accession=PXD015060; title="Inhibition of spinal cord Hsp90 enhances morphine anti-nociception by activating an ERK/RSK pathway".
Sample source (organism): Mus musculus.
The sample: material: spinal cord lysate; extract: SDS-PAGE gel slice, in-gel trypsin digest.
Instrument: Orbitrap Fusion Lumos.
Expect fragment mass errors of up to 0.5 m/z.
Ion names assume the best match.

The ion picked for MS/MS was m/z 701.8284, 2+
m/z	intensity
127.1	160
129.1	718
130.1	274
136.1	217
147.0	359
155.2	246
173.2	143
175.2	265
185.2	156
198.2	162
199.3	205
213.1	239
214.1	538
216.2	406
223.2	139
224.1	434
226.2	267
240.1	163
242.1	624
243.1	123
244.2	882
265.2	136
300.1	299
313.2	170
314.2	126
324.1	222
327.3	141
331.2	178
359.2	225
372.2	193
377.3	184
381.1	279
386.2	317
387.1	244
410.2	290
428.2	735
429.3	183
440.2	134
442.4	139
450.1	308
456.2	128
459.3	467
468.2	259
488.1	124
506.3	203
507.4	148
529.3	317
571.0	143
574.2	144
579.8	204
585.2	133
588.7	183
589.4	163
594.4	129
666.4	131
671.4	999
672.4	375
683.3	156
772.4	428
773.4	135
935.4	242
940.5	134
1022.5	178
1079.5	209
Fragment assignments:
m/z 147.0: y1+ +K
m/z 244.2: y2+ +P
m/z 372.2: y3+ +K
m/z 459.3: y4+ +S
m/z 574.2: y5+ +D
m/z 671.4: y6+ +P
m/z 772.4: y7+ +T
m/z 935.4: y8+ +Y
m/z 1022.5: y9+ +S
m/z 1079.5: y10+ +G
m/z 324.1: b3+ +(-nh3)-QDP
m/z 381.1: b4+ +G
m/z 468.2: b5+ +S
m/z 129.1: y1-H2O+
m/z 226.2: y2-H2O+
m/z 450.1: b5-H2O+
m/z 440.2: a5+
m/z 136.1: imm(Y)
m/z 672.4: y6+ isotope
m/z 773.4: y7+ isotope
Sequences that fit:
1. (-nh3)-QDPGSYTPDSKPK (near certain)
Modified residues: ammonia loss on the N-terminus | Chemical formula: C61H91N15O23 | Monoisotopic mass: 1401.6412 Da | Error: +0.7 ppm | Matched intensity: 41% | Cleavages seen: 10 of 12 | Source protein: Membrane protein MLC1 (Mlc1, Q8VHK5) | Protein positions: 29-41 | Taxon: Mus musculus | Neutral mass: 1401.642 Da | Order taken from the database: Q1-P3